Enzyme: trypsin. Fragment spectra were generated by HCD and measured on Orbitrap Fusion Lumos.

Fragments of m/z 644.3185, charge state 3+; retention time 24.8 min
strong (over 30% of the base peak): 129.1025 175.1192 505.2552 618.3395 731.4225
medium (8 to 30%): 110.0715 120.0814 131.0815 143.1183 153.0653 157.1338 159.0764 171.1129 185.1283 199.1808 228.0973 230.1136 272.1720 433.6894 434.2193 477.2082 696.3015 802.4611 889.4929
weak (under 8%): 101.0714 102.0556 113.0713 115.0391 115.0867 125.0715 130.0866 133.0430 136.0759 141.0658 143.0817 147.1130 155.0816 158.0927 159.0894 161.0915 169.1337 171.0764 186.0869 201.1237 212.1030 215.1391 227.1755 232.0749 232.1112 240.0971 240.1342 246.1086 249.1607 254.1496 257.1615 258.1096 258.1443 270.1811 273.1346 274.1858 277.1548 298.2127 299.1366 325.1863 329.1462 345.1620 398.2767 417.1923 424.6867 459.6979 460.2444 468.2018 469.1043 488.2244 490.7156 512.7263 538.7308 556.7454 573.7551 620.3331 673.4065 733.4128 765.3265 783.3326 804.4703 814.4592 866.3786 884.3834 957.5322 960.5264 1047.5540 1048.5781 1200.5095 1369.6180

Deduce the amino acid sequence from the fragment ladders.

Precursor (3+) at m/z 644.3185: neutral mass 1929.934 Da.

y ladder as read from the C-terminus, with water plus a proton (19.018) as the base:
y1 175.1192: +156.1014 = R
y2 274.1858: +99.0666 = V
y3 434.2193: +160.0335 = C(+57.02)
y4 505.2552: +71.0359 = A
y5 618.3395: +113.0843 = L/I
y6 731.4225: +113.0830 = L/I
y7 802.4611: +71.0386 = A
y8 889.4929: +87.0318 = S
y9 960.5264: +71.0335 = A
y10 1047.5540: +87.0276 = S
Mass difference, last y ion to MH+: 883.39 = a gap, left open

b series read N-terminus first; origin at a proton (1.007):
b2 171.1129: +170.1056 = a gap, perhaps A + V, or G + L/I
b3 270.1811: +99.0682 = V
b4 398.2767: +128.0956 = K
b? 696.3015: +298.0248 = a gap, left open
b? 783.3326: +87.0311 = S
b? 884.3834: +101.0508 = T
b? 1200.5095: +316.1261 = a gap, perhaps C(+57.02) + R

Partial sequence: (170.1056 Da)VK(298.0248 Da)STSASALLAC[+57.0215]VR. L is written for L/I.

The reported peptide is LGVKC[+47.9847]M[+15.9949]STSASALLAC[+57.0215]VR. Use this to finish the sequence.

- LG: calculated 170.106, observed 170.1056
- C[+47.9847]M[+15.9949]: calculated 298.029, observed 298.0248
The peptide's calculated mass is 1929.932 Da.

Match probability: 85%
Peak annotations: 131.08 -> int(SA-CO), 133.04 -> Imm-C(cam), 141.07 -> int(SA-H2O), 143.12 -> a2, 157.13 -> int(AL-CO), 158.09 -> y1-NH3, 159.08 -> int(SA), 171.11 -> b2, 175.12 -> y1, 185.13 -> int(AL), 199.18 -> int(LL-CO), 212.10 -> int(ASA-H2O), 227.18 -> int(LL), 228.10 -> int(SAS-H2O), 230.11 -> int(ASA), 232.07 -> int(AC[+57.0215]), 246.11 -> int(SAS), 257.16 -> y2-NH3, 270.18 -> b3, 274.19 -> y2, 298.21 -> int(ALL), 345.16 -> int(LAC[+57.0215]), 398.28 -> b4, 417.19 -> y3-NH3, 433.69 -> b8-H2O^2+, 434.22 -> y3, 477.21 -> b9-H2O^2+, 488.22 -> y4-NH3, 505.26 -> y4, 512.73 -> b10-H2O^2+, 618.34 -> y5, 696.30 -> b6, 731.42 -> y6, 765.33 -> b7-H2O, 783.33 -> b7, 802.46 -> y7, 866.38 -> b8-H2O, 884.38 -> b8, 889.49 -> y8, 960.53 -> y9, 1047.55 -> y10, 1200.51 -> b12